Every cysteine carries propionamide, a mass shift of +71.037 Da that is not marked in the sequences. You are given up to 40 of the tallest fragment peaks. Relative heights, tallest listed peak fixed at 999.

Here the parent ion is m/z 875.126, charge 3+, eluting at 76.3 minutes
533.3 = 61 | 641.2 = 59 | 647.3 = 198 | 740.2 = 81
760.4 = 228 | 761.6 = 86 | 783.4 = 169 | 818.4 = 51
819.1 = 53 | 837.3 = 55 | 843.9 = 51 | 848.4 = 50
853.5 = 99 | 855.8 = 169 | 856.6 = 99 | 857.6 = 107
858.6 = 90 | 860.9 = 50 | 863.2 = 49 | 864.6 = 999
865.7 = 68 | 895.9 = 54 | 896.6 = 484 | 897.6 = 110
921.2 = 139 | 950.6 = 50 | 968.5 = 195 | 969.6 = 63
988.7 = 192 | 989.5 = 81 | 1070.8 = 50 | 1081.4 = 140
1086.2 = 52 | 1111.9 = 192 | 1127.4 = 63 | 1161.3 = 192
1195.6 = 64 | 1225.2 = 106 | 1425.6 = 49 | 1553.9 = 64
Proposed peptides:
1. EAGLIDALIPGLEDEVLDINMVQR (highly likely, 90%)
Modifications: none | Calculated mass: 2622.3575 Da | Backbone bonds with an ion: 11 of 23 | Observed mass: 2622.356 Da | Residues whose order the peaks leave open: E1-L4, D6-L8, P10-V16, L17-D18
Peak labels: 864.6 [y15++], 896.6 [b9], 760.4 [y6], 647.3 [y5], 968.5 [y17-H2O++], 1111.9 [b21++], 1161.3 [b22++], 988.7 [y8], 783.4 [b8], 921.2 [y16++], 897.6 [b9 M+1], 1225.2 [b23++], 761.6 [y6 M+1], 989.5 [y8 M+1], 1127.4 [y20++], 533.3 [y4], 818.4 [b16++], 1070.8 [y19++]

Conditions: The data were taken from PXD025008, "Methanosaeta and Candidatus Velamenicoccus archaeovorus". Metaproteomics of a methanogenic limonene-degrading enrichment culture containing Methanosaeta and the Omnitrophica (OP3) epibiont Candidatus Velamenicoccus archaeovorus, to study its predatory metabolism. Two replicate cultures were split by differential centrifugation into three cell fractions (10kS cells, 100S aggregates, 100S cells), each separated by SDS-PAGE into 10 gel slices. Experimental condition: run type: fraction series; organism: Methanosaeta and Candidatus Velamenicoccus archaeovorus (enrichment culture); material: cells; medium: methanogenic medium with limonene as carbon source; fraction: gel slice 10. The proteins underwent trypsin digestion. Measured on LTQ Orbitrap Velos (CID). The fragment scans are low resolution (about ±0.5 m/z).